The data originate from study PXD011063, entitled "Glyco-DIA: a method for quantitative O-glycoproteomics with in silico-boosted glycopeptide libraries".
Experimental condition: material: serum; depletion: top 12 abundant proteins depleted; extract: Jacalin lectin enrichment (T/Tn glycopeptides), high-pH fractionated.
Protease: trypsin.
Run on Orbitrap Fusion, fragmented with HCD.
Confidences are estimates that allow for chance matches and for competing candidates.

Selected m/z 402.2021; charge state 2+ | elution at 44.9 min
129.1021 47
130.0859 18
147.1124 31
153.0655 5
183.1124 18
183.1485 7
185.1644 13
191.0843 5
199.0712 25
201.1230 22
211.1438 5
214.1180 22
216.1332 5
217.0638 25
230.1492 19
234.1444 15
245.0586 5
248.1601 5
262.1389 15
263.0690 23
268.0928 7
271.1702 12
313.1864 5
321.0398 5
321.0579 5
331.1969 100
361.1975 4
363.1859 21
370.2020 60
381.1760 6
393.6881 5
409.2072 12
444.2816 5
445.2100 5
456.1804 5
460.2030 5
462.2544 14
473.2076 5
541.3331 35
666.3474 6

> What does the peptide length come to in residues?
7 amino acid residues.

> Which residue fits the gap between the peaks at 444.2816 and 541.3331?
The distance between the peaks is 97.0515, which fits the residue mass of proline (P), 97.0528.

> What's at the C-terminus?
That is lysine (K).

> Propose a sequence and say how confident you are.
M(ox)DPLPSK
Confidence: 0.99

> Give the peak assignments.
147.1124	y1
234.1444	y2
331.1969	y3
444.2816	y4
541.3331	y5
271.1702	y5^2
263.0690	b2
473.2076	b4
129.1021	y1-H2O
130.0859	y1-NH3
216.1332	y2-H2O
313.1864	y3-H2O
199.0712	b2-CH4SO
245.0586	b2-H2O
409.2072	b4-CH4SO
445.2100	a4
370.2020	precursor-CH4SO^2
393.6881	precursor-NH3^2
183.1485	internal PL-CO
211.1438	internal PL

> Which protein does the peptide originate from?
Interleukin enhancer-binding factor 3 (ILF3, Q12906), residues 336 to 342.

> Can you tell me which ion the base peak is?
m/z 331.1969 represents y3, namely the last 3 residues (PSK), charge 1+.

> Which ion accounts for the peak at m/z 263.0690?
You are looking at b2 at m/z 263.0690, which corresponds to the first 2 residues (MD), charge 1+.